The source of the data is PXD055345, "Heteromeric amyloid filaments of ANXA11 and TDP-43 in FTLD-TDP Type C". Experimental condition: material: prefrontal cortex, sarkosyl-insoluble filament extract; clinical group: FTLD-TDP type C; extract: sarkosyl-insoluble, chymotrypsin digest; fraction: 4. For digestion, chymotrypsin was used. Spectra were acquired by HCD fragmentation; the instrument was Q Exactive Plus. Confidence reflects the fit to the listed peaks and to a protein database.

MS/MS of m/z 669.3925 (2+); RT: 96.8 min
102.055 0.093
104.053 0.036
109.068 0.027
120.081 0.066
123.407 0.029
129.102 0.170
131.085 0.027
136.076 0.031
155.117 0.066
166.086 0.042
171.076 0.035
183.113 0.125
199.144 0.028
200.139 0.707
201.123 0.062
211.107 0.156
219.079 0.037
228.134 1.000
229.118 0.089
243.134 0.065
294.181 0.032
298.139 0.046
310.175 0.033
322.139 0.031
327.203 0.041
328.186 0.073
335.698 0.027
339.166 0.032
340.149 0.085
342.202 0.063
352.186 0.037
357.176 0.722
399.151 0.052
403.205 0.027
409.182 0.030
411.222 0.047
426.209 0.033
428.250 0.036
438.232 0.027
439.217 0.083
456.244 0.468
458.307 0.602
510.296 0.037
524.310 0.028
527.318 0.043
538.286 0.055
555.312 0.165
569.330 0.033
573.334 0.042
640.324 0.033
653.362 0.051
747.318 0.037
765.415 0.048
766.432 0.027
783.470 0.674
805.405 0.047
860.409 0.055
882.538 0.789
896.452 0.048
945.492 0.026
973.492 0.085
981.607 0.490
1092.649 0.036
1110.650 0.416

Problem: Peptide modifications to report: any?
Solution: None.

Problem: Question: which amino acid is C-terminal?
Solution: Leucine or isoleucine, i.e. L/I.

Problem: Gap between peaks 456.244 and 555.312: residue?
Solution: The gap equals 99.068 and corresponds to valine (V), which has a residue mass of 99.068.

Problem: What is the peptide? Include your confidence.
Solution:
1) NLEVVLPDGRLL (confidence 99%)

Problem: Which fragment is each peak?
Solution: 228.134: b(2) | 882.538: y(8) | 357.176: b(3) | 200.139: a(2) | 783.470: y(7) | 458.307: y(4) | 981.607: y(9) | 456.244: b(4) | 1110.650: y(10) | 555.312: b(5) | 211.107: b(2)-NH3 | 102.055: Imm-E | 229.118: int EV | 340.149: b(3)-NH3 | 439.217: b(4)-NH3 | 328.186: int EVV | 243.134: int LE | 342.202: int LEV | 201.123: int EV-CO | 538.286: b(5)-NH3 | 653.362: y(6)-NH3 | 527.318: a(5) | 573.334: y(5) | 428.250: a(4) | 426.209: int PDGR | 310.175: int EVV-H2O | 339.166: b(3)-H2O | 199.144: int VV | 335.698: y(6)^2 | 438.232: b(4)-H2O

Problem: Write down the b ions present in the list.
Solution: b2, b3, b4 and b5.

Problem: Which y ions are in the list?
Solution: y4, y5, y6, y7, y8, y9 and y10.

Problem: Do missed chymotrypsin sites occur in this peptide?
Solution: The missed-cleavage count is 2, with no cut after L2 and L11.

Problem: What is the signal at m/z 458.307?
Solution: That's y(4) at m/z 458.307, in other words the last 4 residues (GRLL), charge 1+.